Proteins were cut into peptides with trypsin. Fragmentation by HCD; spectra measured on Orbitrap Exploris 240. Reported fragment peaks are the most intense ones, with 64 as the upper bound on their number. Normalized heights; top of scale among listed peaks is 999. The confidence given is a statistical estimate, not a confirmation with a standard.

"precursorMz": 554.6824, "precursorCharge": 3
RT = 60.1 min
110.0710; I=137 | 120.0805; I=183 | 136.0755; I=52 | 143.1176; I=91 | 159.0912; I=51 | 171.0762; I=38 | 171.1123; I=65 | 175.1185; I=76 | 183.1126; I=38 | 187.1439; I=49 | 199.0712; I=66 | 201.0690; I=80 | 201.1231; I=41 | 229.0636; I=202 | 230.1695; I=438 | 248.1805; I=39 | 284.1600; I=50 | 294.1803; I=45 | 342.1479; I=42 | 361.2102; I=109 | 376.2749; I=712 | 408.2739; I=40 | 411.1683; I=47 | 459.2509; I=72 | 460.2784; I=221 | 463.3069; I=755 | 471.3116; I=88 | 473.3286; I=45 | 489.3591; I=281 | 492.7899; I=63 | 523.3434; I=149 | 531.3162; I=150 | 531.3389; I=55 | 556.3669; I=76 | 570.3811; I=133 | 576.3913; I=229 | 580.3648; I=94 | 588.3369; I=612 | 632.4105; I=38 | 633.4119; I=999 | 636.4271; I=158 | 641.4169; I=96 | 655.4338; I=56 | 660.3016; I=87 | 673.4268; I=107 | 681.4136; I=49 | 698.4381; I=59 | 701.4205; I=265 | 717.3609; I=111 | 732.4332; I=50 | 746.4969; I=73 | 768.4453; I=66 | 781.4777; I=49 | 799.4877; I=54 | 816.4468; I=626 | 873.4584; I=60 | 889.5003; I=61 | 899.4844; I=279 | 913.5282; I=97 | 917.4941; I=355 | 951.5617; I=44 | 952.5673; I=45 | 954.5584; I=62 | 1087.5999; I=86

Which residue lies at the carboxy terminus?
K (lysine).

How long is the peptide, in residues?
Number of residues: 11.

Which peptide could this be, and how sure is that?
  [TMT6plex]-QIVAGTNLFIK[TMT6plex] | firm, 99%

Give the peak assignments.
imm F 120.0805 | cleaved tag 230.1695 | y1 376.2749 | b2 471.3116 | y2 489.3591 | b3 570.3811 | y3 636.4271 | b4 641.4169 | b5-NH3 681.4136 | b5 698.4381 | b6-H2O 781.4777 | b6 799.4877 | b7 913.5282

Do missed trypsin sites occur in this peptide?
Zero.